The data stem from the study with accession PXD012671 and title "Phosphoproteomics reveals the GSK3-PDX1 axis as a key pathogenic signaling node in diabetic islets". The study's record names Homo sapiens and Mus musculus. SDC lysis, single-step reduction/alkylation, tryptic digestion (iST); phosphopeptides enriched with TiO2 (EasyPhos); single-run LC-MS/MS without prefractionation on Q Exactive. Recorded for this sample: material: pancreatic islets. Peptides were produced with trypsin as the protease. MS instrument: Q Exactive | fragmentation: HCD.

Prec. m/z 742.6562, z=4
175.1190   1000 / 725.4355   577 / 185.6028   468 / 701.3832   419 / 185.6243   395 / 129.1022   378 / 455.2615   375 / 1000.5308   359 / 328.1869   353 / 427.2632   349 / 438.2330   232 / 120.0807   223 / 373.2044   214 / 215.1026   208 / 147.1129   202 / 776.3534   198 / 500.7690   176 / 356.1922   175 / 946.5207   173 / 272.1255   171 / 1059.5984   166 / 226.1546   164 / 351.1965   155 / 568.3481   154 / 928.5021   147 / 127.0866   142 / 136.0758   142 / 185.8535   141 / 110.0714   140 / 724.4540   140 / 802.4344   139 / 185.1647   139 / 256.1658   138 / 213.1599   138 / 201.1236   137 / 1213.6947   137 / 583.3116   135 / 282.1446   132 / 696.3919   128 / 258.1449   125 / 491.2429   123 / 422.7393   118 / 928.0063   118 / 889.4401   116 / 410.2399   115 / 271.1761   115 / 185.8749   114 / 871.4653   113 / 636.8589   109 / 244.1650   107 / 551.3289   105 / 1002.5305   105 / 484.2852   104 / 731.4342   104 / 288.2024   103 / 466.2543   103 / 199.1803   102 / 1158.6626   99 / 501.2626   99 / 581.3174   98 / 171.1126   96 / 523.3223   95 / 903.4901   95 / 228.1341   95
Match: KPLPDH[Carbamidomethyl]VSIVEPKDEILPTTPISEQK
Est. probability: 80%
Other candidates: n/a
Peak assignments: 147.1129: y(1) | 491.2429: y(4) | 701.3832: y(6) | 351.1965: y(6)^2+ | 802.4344: y(7) | 903.4901: y(8) | 1000.5308: y(9) | 500.7690: y(9)^2+ | 226.1546: b(2) | 551.3289: b(5) | 373.2044: b(6)^2+ | 422.7393: b(7)^2+ | 466.2543: b(8)^2+ | 636.8589: b(11)^2+ | 871.4653: b(15)^2+ | 581.3174: b(15)^3+ | 928.0063: b(16)^2+ | 129.1022: y(1)-H2O | 258.1449: y(2)-NH3 | 523.3223: a(5) | 583.3116: PKDEI internal | 696.3919: PKDEIL internal | 110.0714: imm(H) | 928.5021: b(16)^2+ 13C